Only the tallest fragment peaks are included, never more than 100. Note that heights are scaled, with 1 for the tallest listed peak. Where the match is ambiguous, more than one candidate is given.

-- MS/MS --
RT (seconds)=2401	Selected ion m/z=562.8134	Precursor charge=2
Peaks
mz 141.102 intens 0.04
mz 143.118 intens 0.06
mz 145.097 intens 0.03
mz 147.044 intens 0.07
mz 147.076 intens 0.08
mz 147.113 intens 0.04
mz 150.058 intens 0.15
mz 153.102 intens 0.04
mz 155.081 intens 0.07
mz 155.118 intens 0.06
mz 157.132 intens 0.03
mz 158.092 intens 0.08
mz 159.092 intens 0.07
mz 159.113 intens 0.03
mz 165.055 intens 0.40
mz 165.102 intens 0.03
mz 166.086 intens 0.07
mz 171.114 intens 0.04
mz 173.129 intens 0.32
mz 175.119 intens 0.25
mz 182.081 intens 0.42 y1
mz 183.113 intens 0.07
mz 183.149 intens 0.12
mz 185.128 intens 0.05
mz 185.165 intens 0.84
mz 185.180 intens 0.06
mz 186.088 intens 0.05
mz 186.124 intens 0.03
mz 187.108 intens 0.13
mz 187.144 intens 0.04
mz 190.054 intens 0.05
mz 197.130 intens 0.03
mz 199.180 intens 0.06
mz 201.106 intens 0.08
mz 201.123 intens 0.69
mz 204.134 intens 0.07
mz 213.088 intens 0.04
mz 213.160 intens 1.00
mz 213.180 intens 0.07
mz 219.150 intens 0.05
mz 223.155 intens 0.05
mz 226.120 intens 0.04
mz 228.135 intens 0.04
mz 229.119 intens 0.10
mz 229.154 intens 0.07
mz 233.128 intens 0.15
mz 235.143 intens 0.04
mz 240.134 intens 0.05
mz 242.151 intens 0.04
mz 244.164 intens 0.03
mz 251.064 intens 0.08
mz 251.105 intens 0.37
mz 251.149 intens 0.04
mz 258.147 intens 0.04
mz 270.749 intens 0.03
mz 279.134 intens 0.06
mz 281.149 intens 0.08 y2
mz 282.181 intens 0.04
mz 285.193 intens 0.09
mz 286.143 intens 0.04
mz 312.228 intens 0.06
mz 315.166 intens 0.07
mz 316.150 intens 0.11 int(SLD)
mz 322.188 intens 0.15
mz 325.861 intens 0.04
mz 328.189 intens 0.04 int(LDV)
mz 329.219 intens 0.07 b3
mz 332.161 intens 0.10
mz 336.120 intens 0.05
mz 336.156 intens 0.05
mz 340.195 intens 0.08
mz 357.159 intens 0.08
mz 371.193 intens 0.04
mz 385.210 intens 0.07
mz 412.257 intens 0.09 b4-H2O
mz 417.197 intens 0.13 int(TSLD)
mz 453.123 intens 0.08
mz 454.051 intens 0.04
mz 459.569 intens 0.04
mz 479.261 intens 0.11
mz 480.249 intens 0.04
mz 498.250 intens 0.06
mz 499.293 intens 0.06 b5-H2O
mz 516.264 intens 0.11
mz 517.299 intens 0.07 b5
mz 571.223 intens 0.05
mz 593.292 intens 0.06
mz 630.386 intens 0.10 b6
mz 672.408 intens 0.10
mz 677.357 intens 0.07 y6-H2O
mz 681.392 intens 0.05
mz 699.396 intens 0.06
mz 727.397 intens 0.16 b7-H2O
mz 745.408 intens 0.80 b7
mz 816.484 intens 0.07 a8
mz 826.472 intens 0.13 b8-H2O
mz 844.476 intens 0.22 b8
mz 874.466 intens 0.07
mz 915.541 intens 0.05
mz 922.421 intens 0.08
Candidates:
1. KTVTSLDVVY | high, 99%
PTMs: none
Chemical formula: C51H85N11O17
Mass error: -0.2 ppm
Share of listed intensity explained: 23%
Bond coverage: 6 of 9
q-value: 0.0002
Neutral mass: 1123.612 Da

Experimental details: Organism: Madurella mycetomatis. The peptides come from proteins digested with trypsin. Note that the data were acquired on Q Exactive with HCD fragmentation.